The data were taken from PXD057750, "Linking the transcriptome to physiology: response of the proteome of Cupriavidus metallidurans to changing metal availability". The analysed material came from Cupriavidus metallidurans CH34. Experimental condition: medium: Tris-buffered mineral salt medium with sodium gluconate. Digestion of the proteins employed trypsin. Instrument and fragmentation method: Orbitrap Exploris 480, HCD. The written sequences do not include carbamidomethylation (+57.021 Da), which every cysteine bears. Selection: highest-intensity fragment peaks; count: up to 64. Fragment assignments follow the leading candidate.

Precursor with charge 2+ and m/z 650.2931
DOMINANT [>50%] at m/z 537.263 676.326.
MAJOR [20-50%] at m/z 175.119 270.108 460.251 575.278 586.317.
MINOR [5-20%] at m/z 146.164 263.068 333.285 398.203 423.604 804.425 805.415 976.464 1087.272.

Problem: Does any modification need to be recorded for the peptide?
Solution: Yes (cyclisation to pyroglutamate on the N-terminus).

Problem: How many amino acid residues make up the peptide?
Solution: 12 residues long.

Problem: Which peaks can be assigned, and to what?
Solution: 175.12 is y1, 460.25 is y4, 575.28 is y5, 676.33 is y6, 804.43 is y7, 976.46 is y9, 537.26 is y10 2+, 270.11 is DPG internal, 398.20 is PGDK internal

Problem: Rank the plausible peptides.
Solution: (pyro)-QDPGDKTDVADR
Assignment confidence: confident

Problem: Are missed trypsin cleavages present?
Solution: Number missed: 1, directly after K6.

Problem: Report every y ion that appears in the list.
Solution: y1, y4, y5, y6, y7, y9 and y10.

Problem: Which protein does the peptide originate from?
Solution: Transcriptional regulator, TraR/DksA family (Rmet_4453, Q1LEV8), residues 40 to 51.